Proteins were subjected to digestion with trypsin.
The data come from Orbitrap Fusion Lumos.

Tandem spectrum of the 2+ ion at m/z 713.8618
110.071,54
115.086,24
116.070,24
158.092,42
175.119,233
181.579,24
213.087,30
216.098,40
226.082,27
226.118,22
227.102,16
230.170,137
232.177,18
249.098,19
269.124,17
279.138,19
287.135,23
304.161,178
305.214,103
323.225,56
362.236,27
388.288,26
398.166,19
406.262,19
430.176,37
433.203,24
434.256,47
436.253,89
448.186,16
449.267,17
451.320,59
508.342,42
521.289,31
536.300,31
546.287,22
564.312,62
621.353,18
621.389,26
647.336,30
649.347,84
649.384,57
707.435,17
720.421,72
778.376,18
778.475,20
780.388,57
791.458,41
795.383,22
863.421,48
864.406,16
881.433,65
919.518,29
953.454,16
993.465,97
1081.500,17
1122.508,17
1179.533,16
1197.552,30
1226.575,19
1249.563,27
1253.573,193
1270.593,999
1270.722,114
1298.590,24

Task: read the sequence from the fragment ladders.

Precursor m/z = 713.8618, charge = 2+, neutral mass = 1425.709 Da.

y ladder, read from the C-terminal end, beginning with water plus a proton (19.018):
y1 175.119: +156.101 = R
y2 304.161: +129.042 = E
y3 433.203: +129.042 = E
y4 546.287: +113.084 = L/I
y5 647.336: +101.049 = T
y6 778.376: +131.040 = M
y8 993.465: +215.089 = perhaps N + T, or Q + S (order unknown)
Going from the last y ion to the whole peptide (MH+): 433.25 = E with the terminal +304.21

b ladder as read from the N-terminus, with a proton (1.007) as the base:
b1 434.256: +433.249 = E with the terminal +304.21
b2 521.289: +87.033 = S
b3 649.347: +128.058 = Q
b4 780.388: +131.041 = M
b5 881.433: +101.045 = T

The matching peptide is (+304.21)-ESQMTIEER; 1425.709 Da is its calculated mass. Telling L from I takes more than these masses.

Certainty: 99%
Interpreted peaks:
y1 175.119
y2 304.161
cleaved tag 305.214
y8 993.465
b3 649.347
b5 881.433
b4 780.388
b5-H2O 863.421
b1 434.256
y1-NH3 158.092
b2 521.289
y5 647.336
y3 433.203
y2-NH3 287.135
y4 546.287
a1 406.262
y6 778.376
a3 621.353
int SQMT 448.186
b5-NH3 864.406